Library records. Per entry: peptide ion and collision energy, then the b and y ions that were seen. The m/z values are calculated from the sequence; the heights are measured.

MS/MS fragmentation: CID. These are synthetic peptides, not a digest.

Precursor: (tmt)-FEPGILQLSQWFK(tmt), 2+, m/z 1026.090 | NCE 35
376.276 16 y1+
377.239 20 b1+
506.281 80 b2+
523.344 24 y2+
603.334 4 b3+
660.355 18 b4+
709.423 31 y3+
773.440 48 b5+
837.482 16 y4+
886.524 25 b6+
924.514 48 y5+
1014.582 10 b7+
1037.598 24 y6+
1127.666 21 b8+
1165.657 27 y7+
1214.698 8 b9+
1278.741 42 y8+
1342.757 14 b10+
1391.825 6 y9+
1448.846 6 y10+
1528.836 16 b11+
1545.899 100 y11+
1674.942 12 y12+
1675.905 20 b12+

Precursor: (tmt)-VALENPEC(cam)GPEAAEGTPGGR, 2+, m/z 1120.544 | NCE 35
329.239 10 b1+
386.215 15 y4+
400.276 24 b2+
487.262 5 y5+
513.360 26 b3+
544.284 29 y6+
642.402 59 b4+
673.326 10 y7+
742.825 2 y15++
744.363 14 y8+
756.445 78 b5+
799.847 2 y16++
815.401 28 y9+
853.498 5 b6+
864.368 2 y17++
920.910 2 y18++
944.443 5 y10+
982.541 28 b7+
1041.496 14 y11+
1098.517 45 y12+
1142.571 17 b8+
1199.593 11 b9+
1258.548 32 y13+
1296.646 3 b10+
1387.591 8 y14+
1425.688 17 b11+
1484.643 100 y15+
1496.725 10 b12+
1567.762 9 b13+
1598.686 48 y16+
1696.805 30 b14+
1727.729 19 y17+
1753.826 4 b15+
1840.813 12 y18+
1854.874 20 b16+
1911.850 28 y19+

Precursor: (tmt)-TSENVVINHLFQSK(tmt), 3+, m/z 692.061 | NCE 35
331.218 2 b1+
376.276 10 y1+
463.308 30 y2+
494.793 4 y6++
547.292 3 b3+
551.814 2 y7++
591.366 45 y3+
608.356 3 y8++
612.333 46 b9++
657.890 1 y9++
661.335 13 b4+
668.875 21 b10++
738.435 100 y4+
742.409 21 b11++
760.404 24 b5+
764.446 2 y11++
806.438 10 b12++
849.954 3 b13++
851.519 36 y5+
859.472 34 b6+
872.483 3 y13++
972.556 23 b7+
988.578 7 y6+
1086.599 32 b8+
1102.621 6 y7+
1215.705 2 y8+
1223.658 1 b9+

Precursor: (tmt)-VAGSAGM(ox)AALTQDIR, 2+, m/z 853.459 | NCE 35
288.203 86 y2+
329.239 21 b1+
400.276 16 b2+
403.230 3 y3+
457.297 7 b3+
531.289 6 y4+
544.329 13 b4+
615.366 24 b5+
632.336 14 y5+
672.388 7 b6+
689.343 1 y14++
745.420 11 y6+
816.457 10 y7+
819.423 9 b7+
887.495 11 y8+
890.460 8 b8+
961.497 15 b9+
1034.530 3 y9+
1074.582 16 b10+
1091.551 14 y10+
1162.589 7 y11+
1175.629 7 b11+
1249.620 5 y12+
1303.688 5 b12+
1306.642 17 y13+
1377.679 31 y14+
1418.715 100 b13+
1531.799 9 b14+

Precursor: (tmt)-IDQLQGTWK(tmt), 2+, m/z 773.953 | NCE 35
343.254 15 b1+
360.716 2 y4++
376.276 21 y1+
458.281 100 b2+
545.316 1 y7++
562.355 26 y2+
586.340 27 b3+
663.403 11 y3+
699.424 28 b4+
720.424 46 y4+
827.482 35 b5+
848.483 26 y5+
884.504 8 b6+
961.567 21 y6+
985.552 14 b7+
1089.625 66 y7+
1171.631 10 b8+
1204.652 35 y8+